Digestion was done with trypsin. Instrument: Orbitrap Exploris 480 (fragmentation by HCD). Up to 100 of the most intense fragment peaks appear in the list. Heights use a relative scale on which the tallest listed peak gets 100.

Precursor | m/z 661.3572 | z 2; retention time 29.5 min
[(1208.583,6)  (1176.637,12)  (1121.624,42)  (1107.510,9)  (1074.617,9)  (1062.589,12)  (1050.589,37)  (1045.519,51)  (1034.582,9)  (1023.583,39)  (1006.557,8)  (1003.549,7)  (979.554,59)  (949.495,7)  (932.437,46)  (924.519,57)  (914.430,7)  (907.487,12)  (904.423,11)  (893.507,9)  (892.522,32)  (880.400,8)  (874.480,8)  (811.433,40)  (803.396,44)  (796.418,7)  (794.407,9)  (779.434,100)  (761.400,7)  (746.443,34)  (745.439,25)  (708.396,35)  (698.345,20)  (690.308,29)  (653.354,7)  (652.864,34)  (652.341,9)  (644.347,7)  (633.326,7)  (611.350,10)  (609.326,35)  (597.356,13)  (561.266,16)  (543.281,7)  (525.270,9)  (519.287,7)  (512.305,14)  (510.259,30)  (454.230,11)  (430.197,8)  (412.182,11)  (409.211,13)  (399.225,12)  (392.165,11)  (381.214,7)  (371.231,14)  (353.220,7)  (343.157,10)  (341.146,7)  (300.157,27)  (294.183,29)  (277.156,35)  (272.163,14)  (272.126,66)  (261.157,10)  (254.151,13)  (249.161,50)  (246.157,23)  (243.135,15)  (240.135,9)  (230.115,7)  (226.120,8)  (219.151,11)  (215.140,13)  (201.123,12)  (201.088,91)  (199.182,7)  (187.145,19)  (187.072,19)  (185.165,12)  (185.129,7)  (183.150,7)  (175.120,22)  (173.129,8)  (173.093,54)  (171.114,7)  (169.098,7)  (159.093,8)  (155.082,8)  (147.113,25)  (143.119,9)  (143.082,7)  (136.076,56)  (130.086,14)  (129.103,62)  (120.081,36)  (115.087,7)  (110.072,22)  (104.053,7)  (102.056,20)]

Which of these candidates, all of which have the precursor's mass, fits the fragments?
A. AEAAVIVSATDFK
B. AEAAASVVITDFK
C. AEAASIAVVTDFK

C
Matched ions (b and y): 10 for A, 10 for B and 15 for C.

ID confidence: 99%
Fragment annotation: 779.434 = y7; 201.088 = b2; 272.126 = b3; 129.103 = y1-H2O; 979.554 = y9; 173.093 = a2; 1121.624 = y11; 1050.589 = y10; 120.081 = imm. F; 609.326 = y5; 708.396 = y6; 277.156 = y2-NH3; 892.522 = y8; 510.259 = y4; 294.183 = y2; 147.113 = y1; 102.056 = imm. E; 130.086 = y1-NH3; 272.163 = int(ASI); 371.231 = int(SIAV); 409.211 = y3; 254.151 = int(ASI-H2O); 412.182 = b5-H2O; 525.270 = b6-H2O; 430.197 = b5; 230.115 = int(AAS); 543.281 = b6; 381.214 = y7-H2O²⁺
Probable co-eluting peptide: LYLELEEADAR, 2+, precursor 661.34. Ions: 175.120 = y1; 246.157 = y2; 519.287 = b4; 561.266 = y5; 690.308 = y6; 803.396 = y7; 932.437 = y8; 1045.519 = y9; 1208.583 = y10